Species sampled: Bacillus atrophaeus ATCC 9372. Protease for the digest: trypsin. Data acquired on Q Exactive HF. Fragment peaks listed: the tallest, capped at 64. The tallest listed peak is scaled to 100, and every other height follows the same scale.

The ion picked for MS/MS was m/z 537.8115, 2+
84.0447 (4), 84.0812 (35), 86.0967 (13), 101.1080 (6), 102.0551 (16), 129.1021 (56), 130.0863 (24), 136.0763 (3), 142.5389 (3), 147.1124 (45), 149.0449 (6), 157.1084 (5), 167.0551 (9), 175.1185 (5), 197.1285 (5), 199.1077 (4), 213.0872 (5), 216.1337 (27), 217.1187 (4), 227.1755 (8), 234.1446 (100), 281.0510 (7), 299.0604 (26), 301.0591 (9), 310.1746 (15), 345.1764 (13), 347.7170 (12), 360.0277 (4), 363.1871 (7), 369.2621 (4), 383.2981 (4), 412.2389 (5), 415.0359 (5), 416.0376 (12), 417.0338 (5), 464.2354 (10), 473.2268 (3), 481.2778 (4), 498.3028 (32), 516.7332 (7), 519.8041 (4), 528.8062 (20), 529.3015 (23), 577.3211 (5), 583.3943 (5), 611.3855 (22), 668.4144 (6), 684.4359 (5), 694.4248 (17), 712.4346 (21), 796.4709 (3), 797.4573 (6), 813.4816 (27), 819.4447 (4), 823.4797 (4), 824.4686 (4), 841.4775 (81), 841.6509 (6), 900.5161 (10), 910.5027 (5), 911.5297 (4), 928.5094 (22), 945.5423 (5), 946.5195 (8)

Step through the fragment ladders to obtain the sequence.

The precursor m/z of 537.8115 at charge 2+ translates to a neutral mass of 1073.608 Da.

The y series goes from the C-terminus, and its starting value is water plus a proton (19.018):
y1 147.1124: +128.0946 = K
y2 234.1446: +87.0322 = S
y3 363.1871: +129.0425 = E
y4 464.2354: +101.0483 = T
y5 577.3211: +113.0857 = L/I
y7 819.4447: +242.1236 = possibly E + L/I, or K + N (order not shown)
Final y -> MH+: 255.17 = possibly R + V (order not shown)

Series: b; read from: N-terminus; start: a proton (1.007):
b? 369.2621: +368.2548 = a gap that this step does not resolve
b? 498.3028: +129.0407 = E
b? 611.3855: +113.0827 = L/I
b? 712.4346: +101.0491 = T
b? 841.4775: +129.0429 = E
b? 928.5094: +87.0319 = S
Gap from the last b ion to MH+ - H2O: 128.10 = K

b 369.2621 plus y 819.4447 differs from the neutral mass plus two protons by 113.08 = L/I

Result: <gap 255.17>LELTESK, incomplete where a mass is shown. Each L may be isoleucine.

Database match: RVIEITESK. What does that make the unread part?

255.17: RV, 255.170 by calculation
Total: 1073.608 Da calculated, 1073.608 Da from the precursor.

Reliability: 99%
Fragment ions:
84.0447	imm E-H2O
84.0812	imm K-NH3
86.0967	imm L/I
101.1080	imm K
102.0551	imm E
129.1021	y1-H2O
130.0863	y1-NH3
147.1124	y1
216.1337	y2-H2O
217.1187	y2-NH3
234.1446	y2
345.1764	y3-H2O
347.7170	b6-H2O++
363.1871	y3
369.2621	b3
412.2389	b7-H2O++
464.2354	y4
473.2268	int EITE
481.2778	b4-NH3
498.3028	b4
528.8062	parent-H2O++
529.3015	parent-NH3++
577.3211	y5
583.3943	a5
611.3855	b5
684.4359	a6
694.4248	b6-H2O
712.4346	b6
813.4816	a7
819.4447	y7
841.4775	b7
900.5161	a8
910.5027	b8-H2O
928.5094	b8